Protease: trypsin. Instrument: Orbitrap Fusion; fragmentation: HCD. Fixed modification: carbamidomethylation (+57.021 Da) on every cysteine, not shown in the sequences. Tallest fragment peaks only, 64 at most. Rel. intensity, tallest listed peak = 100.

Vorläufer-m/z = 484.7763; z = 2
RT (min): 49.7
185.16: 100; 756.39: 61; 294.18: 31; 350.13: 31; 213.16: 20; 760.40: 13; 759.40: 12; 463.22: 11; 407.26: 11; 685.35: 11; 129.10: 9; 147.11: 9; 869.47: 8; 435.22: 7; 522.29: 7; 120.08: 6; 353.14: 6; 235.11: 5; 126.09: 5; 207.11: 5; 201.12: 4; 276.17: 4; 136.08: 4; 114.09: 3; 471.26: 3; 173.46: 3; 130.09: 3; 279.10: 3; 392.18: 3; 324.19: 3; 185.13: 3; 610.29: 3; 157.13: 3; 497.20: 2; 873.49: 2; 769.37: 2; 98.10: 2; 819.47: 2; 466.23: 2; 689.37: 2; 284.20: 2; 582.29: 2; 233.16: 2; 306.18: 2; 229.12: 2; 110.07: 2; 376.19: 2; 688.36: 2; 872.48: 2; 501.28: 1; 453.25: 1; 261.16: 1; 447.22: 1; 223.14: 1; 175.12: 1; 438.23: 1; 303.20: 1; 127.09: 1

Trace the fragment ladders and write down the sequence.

The precursor ion (m/z 484.7763, charge 2+) has a neutral mass of 967.538 Da.

Take water plus a proton (19.018) as the start and read the y series from the C-terminus:
y1 147.11: +128.09 = K
y2 294.18: +147.07 = F
y3 407.26: +113.08 = L/I
y4 522.29: +115.03 = D
y5 685.35: +163.06 = Y
y6 756.39: +71.04 = A
y7 869.47: +113.08 = L/I
Delta (MH+ - last y): 99.08 = V

b series, N-terminal residue first, counted from a proton (1.007):
b2 213.16: +212.15 = a gap (could be L/I + V, in either order)
b3 284.20: +71.04 = A

Result: VIAYDIFK, 967.538 Da (calculated). Note that the steps do not separate L from I.

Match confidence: almost certain
Fragment matches: 120.08 (imm F), 129.10 (y1-H2O), 130.09 (y1-NH3), 136.08 (imm Y), 147.11 (y1), 157.13 (int(IA-CO)), 185.13 (int(IA)), 185.16 (a2), 201.12 (int(DI-CO)), 207.11 (int(AY-CO)), 213.16 (b2), 229.12 (int(DI)), 233.16 (int(IF-CO)), 235.11 (int(AY)), 261.16 (int(IF)), 276.17 (y2-H2O), 279.10 (int(YD)), 284.20 (b3), 294.18 (y2), 350.13 (int(AYD)), 376.19 (int(DIF)), 392.18 (int(YDI)), 407.26 (y3), 463.22 (int(IAYD)), 522.29 (y4), 685.35 (y5), 756.39 (y6), 869.47 (y7)